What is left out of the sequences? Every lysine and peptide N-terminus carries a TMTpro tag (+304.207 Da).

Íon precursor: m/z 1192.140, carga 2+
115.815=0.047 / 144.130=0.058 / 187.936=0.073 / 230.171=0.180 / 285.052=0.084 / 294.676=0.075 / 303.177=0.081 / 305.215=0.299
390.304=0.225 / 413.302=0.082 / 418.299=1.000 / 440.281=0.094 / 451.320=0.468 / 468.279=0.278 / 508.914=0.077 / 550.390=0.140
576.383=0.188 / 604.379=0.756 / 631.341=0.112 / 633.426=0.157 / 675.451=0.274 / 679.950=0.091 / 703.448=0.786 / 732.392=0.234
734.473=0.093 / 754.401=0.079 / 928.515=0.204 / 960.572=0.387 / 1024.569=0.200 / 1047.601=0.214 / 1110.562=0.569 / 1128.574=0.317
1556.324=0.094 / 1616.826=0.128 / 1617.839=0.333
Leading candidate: LWVPDEEVSPETM[Oxidation]VK (90%)
PTMs: oxidation on M13 | Theoretical neutral mass: 2382.2638 Da | Cleavages seen: 6 of 14 | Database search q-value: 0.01 | Stretches of unproven order: P4-S9, P10-M13
Assigned peaks: 305.215 = intact tag, 390.304 = a1, 418.299 = b1, 451.320 = y1, 550.390 = y2, 576.383 = a2, 604.379 = b2, 633.426 = y3-CH4SO, 675.451 = a3, 703.448 = b3, 734.473 = y4-CH4SO, 960.572 = y6-CH4SO, 1024.569 = y6, 1047.601 = y7-CH4SO, 1616.826 = y12-CH4SO

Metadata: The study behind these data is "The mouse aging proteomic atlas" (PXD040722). Sample origin: Mus musculus. The peptides come from proteins digested with trypsin. Acquired on Orbitrap Fusion Lumos.